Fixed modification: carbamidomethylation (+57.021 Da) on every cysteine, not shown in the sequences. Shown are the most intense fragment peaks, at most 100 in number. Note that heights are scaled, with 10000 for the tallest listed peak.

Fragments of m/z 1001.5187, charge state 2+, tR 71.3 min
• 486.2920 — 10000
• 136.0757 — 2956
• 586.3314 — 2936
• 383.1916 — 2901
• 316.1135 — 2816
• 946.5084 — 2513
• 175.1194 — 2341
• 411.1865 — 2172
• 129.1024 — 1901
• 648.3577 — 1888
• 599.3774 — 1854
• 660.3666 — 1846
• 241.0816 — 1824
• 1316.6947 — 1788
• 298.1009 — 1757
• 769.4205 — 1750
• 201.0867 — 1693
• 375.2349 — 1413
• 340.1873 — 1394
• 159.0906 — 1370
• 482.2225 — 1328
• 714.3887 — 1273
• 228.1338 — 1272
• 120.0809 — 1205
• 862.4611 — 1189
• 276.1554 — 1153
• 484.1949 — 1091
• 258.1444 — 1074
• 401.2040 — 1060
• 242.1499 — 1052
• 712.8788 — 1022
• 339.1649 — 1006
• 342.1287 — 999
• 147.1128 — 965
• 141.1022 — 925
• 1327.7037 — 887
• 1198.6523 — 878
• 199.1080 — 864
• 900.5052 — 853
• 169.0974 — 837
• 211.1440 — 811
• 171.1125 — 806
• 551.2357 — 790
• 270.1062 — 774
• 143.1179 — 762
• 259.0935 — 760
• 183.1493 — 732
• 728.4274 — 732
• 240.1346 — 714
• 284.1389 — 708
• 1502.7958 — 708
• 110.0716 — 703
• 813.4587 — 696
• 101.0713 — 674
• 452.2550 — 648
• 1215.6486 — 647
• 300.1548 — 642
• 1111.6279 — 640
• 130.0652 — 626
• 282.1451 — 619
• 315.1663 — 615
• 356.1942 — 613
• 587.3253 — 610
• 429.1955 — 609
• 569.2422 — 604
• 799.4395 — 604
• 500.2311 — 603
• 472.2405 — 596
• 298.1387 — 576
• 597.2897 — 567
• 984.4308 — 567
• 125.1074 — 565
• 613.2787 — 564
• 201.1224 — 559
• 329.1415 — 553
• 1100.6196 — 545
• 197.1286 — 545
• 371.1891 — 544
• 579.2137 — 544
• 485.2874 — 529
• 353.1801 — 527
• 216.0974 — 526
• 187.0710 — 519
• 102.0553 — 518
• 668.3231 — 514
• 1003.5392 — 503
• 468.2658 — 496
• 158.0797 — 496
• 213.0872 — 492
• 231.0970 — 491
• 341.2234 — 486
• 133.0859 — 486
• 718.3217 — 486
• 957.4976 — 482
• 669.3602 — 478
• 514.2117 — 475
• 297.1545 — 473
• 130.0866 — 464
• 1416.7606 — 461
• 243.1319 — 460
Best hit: EEGLASVTDVTTAELPLEK - 99%
Modified residues: none; Chemical formula: C86H144N20O34; Calculated mass: 2001.0154 Da; Mass error: +3.7 ppm; Backbone bonds with an ion: 12 of 18; Neutral mass: 2001.023 Da; Residues whose order the peaks leave open: S6-V7, V10-T11, T12-E14, P16-L17
Peak labels: 102.0553 (a1) | 129.1024 (y1-H2O) | 130.0866 (y1-NH3) | 147.1128 (y1) | 231.0970 (a2) | 241.0816 (b2-H2O) | 242.1499 (internal GLA) | 258.1444 (y2-H2O) | 259.0935 (b2) | 276.1554 (y2) | 282.1451 (internal EGL-H2O) | 298.1009 (b3-H2O) | 300.1548 (internal EGL) | 316.1135 (b3) | 340.1873 (internal ELP) | 401.2040 (a4) | 411.1865 (b4-H2O) | 429.1955 (b4) | 472.2405 (a5) | 482.2225 (b5-H2O) | 486.2920 (y4) | 500.2311 (b5) | 599.3774 (y5) | 668.3231 (b7-H2O) | 900.5052 (y8) | 1100.6196 (y10) | 1215.6486 (y11) | 1316.6947 (y12) | 1502.7958 (y14)

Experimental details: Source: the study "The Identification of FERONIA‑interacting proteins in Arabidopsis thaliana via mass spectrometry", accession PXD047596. Organism(s): Arabidopsis thaliana. The peptides result from digestion with trypsin. Mass spectrometer: Q Exactive HF-X. Fragmentation method: HCD.